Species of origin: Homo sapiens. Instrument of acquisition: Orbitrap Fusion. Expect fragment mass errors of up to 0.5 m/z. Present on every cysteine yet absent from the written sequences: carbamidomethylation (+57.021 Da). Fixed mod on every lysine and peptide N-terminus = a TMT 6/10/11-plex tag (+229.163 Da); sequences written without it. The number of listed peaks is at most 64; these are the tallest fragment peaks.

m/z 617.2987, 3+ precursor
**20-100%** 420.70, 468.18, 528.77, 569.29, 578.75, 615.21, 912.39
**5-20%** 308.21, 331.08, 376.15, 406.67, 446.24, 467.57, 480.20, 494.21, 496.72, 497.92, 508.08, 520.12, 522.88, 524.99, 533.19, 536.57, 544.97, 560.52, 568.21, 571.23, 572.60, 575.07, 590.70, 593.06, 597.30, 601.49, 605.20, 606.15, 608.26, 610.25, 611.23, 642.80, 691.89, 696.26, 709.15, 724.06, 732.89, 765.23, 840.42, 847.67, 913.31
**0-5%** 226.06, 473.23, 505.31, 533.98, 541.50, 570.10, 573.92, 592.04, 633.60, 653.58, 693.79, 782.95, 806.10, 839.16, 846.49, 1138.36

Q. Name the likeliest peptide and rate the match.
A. {"THFPQFS(ph)YSASIR": "98%"}

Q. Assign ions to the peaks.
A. 308.21 (b3^2), 331.08 (b1), 420.70 (b5^2), 446.24 (y4), 468.18 (b2), 494.21 (b6^2), 528.77 (b7-98^2), 533.19 (y5), 597.30 (b3-18), 610.25 (b8-98^2), 611.23 (p-18^3), 615.21 (b3), 642.80 (y11-98^2), 653.58 (b9-98^2), 691.89 (y11^2), 696.26 (y6), 732.89 (b11-98^2), 765.23 (y7-98), 840.42 (b5), 912.39 (y8-98), 913.31 (y8-98 M+1), 1138.36 (y9)

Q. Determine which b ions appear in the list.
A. b1, b2, b3, b5 and b6.